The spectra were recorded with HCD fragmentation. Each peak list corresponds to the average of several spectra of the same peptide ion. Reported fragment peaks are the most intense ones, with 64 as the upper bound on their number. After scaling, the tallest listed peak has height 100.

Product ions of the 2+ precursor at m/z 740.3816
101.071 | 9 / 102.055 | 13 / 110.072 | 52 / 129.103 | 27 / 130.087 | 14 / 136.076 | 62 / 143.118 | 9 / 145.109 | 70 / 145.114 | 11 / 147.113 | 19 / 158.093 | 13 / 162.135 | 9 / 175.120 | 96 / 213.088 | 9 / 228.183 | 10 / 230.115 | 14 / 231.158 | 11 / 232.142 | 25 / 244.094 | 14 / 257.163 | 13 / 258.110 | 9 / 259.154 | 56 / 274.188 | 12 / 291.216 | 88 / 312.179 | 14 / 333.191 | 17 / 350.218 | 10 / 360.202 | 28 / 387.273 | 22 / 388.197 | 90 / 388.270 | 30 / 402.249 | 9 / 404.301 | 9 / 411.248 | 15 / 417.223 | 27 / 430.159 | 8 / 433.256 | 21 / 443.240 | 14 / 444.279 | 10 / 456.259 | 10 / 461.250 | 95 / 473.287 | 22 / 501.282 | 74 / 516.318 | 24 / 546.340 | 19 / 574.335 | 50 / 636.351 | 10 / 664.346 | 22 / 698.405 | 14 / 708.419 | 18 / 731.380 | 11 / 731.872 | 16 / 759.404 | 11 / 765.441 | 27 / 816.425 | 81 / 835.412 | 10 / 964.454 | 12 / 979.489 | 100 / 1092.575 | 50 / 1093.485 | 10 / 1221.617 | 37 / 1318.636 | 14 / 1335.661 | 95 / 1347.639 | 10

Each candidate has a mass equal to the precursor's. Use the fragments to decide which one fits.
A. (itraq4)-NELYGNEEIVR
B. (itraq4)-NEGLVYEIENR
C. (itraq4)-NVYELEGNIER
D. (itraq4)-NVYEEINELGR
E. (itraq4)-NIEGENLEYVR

The answer is A.

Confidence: 0.99
Assigned peaks:
102.06 imm E
136.08 imm Y
145.11 cleaved tag
158.09 y1-NH3
175.12 y1
231.16 a1
244.09 internal NE
257.16 y2-NH3
259.15 b1
274.19 y2
360.20 a2
387.27 y3
388.20 b2
430.16 internal GNEE
473.29 a3
501.28 b3
516.32 y4
636.35 a4
664.35 b4
731.38 precursor-H2O^2+
731.87 precursor-NH3^2+
759.40 y6
816.43 y7
835.41 b6
964.45 b7
979.49 y8
1092.58 y9
1221.62 y10